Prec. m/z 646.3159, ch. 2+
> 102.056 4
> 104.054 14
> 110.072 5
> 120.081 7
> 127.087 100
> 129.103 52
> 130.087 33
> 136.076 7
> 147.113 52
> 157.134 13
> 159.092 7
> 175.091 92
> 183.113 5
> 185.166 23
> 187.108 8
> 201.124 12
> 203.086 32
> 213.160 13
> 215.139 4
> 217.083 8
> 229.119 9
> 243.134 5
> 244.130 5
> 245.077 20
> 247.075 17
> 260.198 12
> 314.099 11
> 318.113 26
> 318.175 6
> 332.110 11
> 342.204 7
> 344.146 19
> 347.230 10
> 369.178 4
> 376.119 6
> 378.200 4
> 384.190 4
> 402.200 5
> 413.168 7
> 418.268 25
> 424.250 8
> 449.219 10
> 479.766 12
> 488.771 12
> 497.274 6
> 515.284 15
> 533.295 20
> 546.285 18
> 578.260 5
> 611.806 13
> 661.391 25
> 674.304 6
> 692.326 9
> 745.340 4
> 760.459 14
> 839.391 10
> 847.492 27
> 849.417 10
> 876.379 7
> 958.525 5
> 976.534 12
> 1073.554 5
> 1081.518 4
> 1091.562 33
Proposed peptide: IDDVSALEMGNK - confident, 99%
PTMs: none
Elemental formula: C53H90N14O21S
Theoretical neutral mass: 1290.6126 Da
Precursor error: +3.6 ppm
Matched intensity: 23%
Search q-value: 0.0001
Taxon: Kuenenia stuttgartiensis
Residues whose order the peaks leave open: I1-D2, S5-L7, G10-N11
Marked peaks:
> 102.056 4 <immonium E>
> 104.054 14 <immonium M>
> 110.072 5 <unassigned>
> 120.081 7 <unassigned>
> 127.087 100 <unassigned>
> 129.103 52 <y1-H2O>
> 130.087 33 <y1-NH3>
> 136.076 7 <unassigned>
> 147.113 52 <y1>
> 157.134 13 <unassigned>
> 159.092 7 <unassigned>
> 175.091 92 <unassigned>
> 183.113 5 <unassigned>
> 185.166 23 <unassigned>
> 187.108 8 <unassigned>
> 201.124 12 <a2>
> 203.086 32 <unassigned>
> 213.160 13 <unassigned>
> 215.139 4 <unassigned>
> 217.083 8 <unassigned>
> 229.119 9 <b2>
> 243.134 5 <unassigned>
> 244.130 5 <y2-NH3>
> 245.077 20 <unassigned>
> 247.075 17 <unassigned>
> 260.198 12 <unassigned>
> 314.099 11 <unassigned>
> 318.113 26 <unassigned>
> 318.175 6 <y3>
> 332.110 11 <unassigned>
> 342.204 7 <unassigned>
> 344.146 19 <b3>
> 347.230 10 <unassigned>
> 369.178 4 <unassigned>
> 376.119 6 <unassigned>
> 378.200 4 <unassigned>
> 384.190 4 <unassigned>
> 402.200 5 <unassigned>
> 413.168 7 <unassigned>
> 418.268 25 <unassigned>
> 424.250 8 <unassigned>
> 449.219 10 <y4>
> 479.766 12 <unassigned>
> 488.771 12 <unassigned>
> 497.274 6 <unassigned>
> 515.284 15 <unassigned>
> 533.295 20 <unassigned>
> 546.285 18 <unassigned>
> 578.260 5 <y5>
> 611.806 13 <unassigned>
> 661.391 25 <unassigned>
> 674.304 6 <unassigned>
> 692.326 9 <unassigned>
> 745.340 4 <unassigned>
> 760.459 14 <unassigned>
> 839.391 10 <unassigned>
> 847.492 27 <unassigned>
> 849.417 10 <y8>
> 876.379 7 <unassigned>
> 958.525 5 <unassigned>
> 976.534 12 <unassigned>
> 1073.554 5 <unassigned>
> 1081.518 4 <unassigned>
> 1091.562 33 <unassigned>

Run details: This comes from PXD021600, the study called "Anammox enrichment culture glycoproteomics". Species listed for the study: Candidatus Kuenenia stuttgartensis and Candidatus Brocadia sapporoensis. The sample: material: enrichment culture biomass. Protease for the digest: trypsin. Acquisition details: instrument Q Exactive, fragmentation HCD.